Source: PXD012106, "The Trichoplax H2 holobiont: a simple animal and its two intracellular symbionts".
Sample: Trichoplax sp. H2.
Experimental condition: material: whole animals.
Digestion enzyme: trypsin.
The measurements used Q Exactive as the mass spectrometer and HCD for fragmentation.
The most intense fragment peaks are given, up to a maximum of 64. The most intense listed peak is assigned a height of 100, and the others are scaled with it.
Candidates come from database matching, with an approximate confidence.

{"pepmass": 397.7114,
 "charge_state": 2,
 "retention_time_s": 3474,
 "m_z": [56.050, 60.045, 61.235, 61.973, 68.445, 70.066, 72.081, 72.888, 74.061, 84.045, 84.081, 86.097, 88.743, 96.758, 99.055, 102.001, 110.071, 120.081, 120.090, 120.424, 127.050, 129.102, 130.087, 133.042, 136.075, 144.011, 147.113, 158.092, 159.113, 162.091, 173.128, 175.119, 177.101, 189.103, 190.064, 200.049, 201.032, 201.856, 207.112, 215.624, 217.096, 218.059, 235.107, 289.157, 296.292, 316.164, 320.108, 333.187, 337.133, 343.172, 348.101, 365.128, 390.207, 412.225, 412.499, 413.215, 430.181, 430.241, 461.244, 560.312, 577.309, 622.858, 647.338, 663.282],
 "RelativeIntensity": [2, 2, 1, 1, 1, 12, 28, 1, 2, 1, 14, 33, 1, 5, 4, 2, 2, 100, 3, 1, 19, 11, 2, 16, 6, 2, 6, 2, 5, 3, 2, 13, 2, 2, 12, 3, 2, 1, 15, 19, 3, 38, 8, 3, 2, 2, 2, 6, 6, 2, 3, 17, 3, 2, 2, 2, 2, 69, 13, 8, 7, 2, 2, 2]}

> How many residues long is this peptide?
Residue count: 7.

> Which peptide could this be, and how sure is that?
1. FSVATNR	high

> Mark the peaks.
60.05 -> immonium S, 72.08 -> immonium V, 74.06 -> immonium T, 120.08 -> immonium F, 158.09 -> y1-NH3, 175.12 -> y1, 207.11 -> a2, 217.10 -> b2-H2O, 235.11 -> b2, 289.16 -> y2, 316.16 -> b3-H2O, 390.21 -> y3, 461.24 -> y4, 560.31 -> y5, 647.34 -> y6

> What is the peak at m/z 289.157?
Peak m/z 289.157 -> y2: the last 2 residues (NR), charge 1+.

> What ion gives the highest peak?
Identity of m/z 120.081: immonium F - the immonium ion of phenylalanine.